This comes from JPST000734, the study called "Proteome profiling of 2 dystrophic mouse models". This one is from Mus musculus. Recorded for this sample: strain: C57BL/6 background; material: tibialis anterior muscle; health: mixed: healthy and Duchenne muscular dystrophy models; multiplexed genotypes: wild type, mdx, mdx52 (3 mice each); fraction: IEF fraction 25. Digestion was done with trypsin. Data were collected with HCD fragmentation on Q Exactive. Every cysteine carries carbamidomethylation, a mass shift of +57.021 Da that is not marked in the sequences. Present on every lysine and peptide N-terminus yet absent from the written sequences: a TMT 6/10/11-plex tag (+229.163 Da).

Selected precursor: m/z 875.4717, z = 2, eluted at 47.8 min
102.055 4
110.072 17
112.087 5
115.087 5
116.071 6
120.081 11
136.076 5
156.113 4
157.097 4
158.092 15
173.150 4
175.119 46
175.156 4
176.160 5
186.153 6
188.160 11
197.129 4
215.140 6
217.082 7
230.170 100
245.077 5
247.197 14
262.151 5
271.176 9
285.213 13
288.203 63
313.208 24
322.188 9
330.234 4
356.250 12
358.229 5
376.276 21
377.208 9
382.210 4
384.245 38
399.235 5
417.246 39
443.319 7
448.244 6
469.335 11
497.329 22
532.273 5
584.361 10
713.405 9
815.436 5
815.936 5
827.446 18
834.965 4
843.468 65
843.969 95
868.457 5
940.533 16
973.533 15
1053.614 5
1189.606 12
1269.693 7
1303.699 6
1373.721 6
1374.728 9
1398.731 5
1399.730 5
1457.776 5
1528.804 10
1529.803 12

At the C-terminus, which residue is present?
R, that is, arginine.

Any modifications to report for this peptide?
Yep: oxidation on M1.

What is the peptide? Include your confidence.
1) M[+15.9949]AISEGGLLTDEIR 0.99

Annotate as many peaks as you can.
cleaved tag = 230.170 | parent-CH4SO(2+) M+1 = 843.969 | parent-CH4SO(2+) = 843.468 | y2 = 288.203 | y1 = 175.119 | y3 = 417.246 | b2-CH4SO = 384.245 | b3-CH4SO = 497.329 | b7-CH4SO = 827.446 | b8-CH4SO = 940.533 | y1-NH3 = 158.092 | y9 = 973.533 | y11 = 1189.606 | b4-CH4SO = 584.361 | b1 = 377.208 | y2-NH3 = 271.176 | y13 M+1 = 1374.728 | b5-CH4SO = 713.405 | b11-CH4SO = 1269.693 | y13 = 1373.721 | b2 = 448.244 | b9-CH4SO = 1053.614 | b12-CH4SO M+1 = 1399.730 | y3-H2O = 399.235 | b12-CH4SO = 1398.731 | y4 = 532.273 | immonium R-NH3 = 112.087 | immonium E = 102.055

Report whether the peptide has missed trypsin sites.
Count: 0.

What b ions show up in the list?
b1 and b2.

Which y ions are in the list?
y1, y2, y3, y4, y9, y11 and y13.

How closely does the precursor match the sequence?
Against the calculated m/z of 875.4663, the error is +6.1 ppm.